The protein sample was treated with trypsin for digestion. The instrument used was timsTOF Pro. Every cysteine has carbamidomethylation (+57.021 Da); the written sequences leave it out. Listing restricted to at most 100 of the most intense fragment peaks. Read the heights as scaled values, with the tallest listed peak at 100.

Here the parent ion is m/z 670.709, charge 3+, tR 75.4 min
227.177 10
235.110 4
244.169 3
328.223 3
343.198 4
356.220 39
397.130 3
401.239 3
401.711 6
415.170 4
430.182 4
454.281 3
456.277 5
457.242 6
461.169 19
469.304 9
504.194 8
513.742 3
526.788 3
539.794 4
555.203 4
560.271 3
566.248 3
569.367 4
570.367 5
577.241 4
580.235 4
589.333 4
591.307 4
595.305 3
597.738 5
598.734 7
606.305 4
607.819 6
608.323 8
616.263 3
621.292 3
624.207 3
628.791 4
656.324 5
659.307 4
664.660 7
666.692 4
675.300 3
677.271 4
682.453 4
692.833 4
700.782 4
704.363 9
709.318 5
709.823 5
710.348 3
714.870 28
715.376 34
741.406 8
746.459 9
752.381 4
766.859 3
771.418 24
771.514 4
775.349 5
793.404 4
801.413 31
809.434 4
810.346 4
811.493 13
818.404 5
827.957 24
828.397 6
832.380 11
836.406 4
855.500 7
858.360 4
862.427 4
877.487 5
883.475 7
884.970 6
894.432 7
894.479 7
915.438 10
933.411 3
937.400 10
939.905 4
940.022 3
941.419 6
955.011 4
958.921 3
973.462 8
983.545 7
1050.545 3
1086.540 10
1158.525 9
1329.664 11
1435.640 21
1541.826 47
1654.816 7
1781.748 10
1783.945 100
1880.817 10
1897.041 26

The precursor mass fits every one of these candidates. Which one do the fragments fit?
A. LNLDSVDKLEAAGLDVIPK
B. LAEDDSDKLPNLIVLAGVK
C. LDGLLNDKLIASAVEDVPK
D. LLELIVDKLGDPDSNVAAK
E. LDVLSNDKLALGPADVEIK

Answer: D

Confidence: confident, 99%
Assigned peaks:
1783.95,y17
1541.83,y15
356.22,b3
715.38,y14^2 13C
801.41,y8
714.87,y14^2
1897.04,y18
771.42,y15^2
827.96,y16^2
1329.66,y13
1086.54,y11
227.18,b2
704.36,y7
469.30,b4
608.32,y12^2 13C
973.46,y10
883.48,y17-18^2
607.82,y12^2
656.32,y13-18^2
343.20,int(VDK)
589.33,y6
940.02,y18-18^2
454.28,b8-17^2
328.22,a3